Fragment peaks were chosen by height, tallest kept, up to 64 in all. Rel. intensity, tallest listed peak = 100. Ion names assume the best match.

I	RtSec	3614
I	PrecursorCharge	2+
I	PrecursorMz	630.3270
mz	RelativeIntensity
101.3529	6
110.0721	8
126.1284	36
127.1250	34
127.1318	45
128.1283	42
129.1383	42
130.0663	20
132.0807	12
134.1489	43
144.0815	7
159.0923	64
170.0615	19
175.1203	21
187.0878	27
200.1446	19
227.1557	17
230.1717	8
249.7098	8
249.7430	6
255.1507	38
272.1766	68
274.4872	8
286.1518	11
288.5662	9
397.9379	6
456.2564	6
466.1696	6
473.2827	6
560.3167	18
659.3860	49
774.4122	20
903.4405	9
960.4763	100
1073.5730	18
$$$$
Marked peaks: 159.0923 [immonium W], 175.1203 [y1], 272.1766 [a2], 286.1518 [y2-NH3], 456.2564 [y4-NH3], 473.2827 [y4], 560.3167 [y5], 659.3860 [y6], 774.4122 [y7], 960.4763 [y9], 1073.5730 [y10]
Rank 1: WIGEDVSGLQR
Estimated probability: 0.99
Modified residues: none
Formula: C55H86N16O18
Calculated monoisotopic mass: 1258.6306 Da
Error: +7.0 ppm
Explained intensity: 45%
Bonds covered: 7 of 10
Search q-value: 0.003
Measured neutral mass: 1258.639 Da
Order not fixed by the main ion series: G3-E4, G8-Q10

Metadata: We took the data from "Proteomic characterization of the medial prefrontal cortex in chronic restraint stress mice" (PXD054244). Sampled organism(s): Mus musculus. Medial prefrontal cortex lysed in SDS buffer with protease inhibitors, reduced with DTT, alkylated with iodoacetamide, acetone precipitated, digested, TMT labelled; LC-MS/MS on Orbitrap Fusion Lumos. Conditions of this sample: material: medial prefrontal cortex. The digestion used trypsin. Which instrument? Orbitrap Fusion Lumos.